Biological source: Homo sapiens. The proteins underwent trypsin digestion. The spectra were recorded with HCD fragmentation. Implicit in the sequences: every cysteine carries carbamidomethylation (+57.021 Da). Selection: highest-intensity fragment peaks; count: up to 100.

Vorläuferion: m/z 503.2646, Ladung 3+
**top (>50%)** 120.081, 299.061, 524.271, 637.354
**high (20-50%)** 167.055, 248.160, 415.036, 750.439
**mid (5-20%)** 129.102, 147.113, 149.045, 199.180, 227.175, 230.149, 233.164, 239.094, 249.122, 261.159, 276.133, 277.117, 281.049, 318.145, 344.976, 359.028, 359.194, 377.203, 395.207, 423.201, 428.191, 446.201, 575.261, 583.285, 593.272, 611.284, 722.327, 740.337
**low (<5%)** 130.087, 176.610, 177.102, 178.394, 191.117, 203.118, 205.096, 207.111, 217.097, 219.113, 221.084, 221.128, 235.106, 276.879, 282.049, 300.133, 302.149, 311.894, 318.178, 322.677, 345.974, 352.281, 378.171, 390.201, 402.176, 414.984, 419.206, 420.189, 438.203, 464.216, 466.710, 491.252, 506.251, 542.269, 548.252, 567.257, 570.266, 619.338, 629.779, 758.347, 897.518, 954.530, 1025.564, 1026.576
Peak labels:
y1 147.113
y2 248.160
y3 377.203
y4 524.271
y5 637.354
y6 750.439
y8 954.530
y9 1025.564
b2 235.106
b6 611.284
b7 758.347
y1-H2O 129.102
y1-NH3 130.087
y2-H2O 230.149
y3-H2O 359.194
y5-H2O 619.338
b2-H2O 217.097
b3-H2O 318.145
b6-H2O 593.272
b7-H2O 740.337
a2 207.111
a6 583.285
internal GF-CO 177.102
internal FA-CO 191.117
internal LL-CO 199.180
internal GF 205.096
internal FA 219.113
internal TF-CO 221.128
internal LL 227.175
internal FL-CO 233.164
internal TF 249.122
internal FL 261.159
internal FAG 276.133
internal FE 277.117
internal LFE 390.201
internal FAGF 423.201
internal LFET 491.252
F immonium 120.081
y9 isotope 1026.576
What it could be:
1. FSTFAGFLLFETK (confidence 99%)
Precursor error: -2.6 ppm | Backbone bonds with an ion: 10 of 12 | Neutral mass: 1506.772 Da | Order taken from the database: F1-S2, T3-F4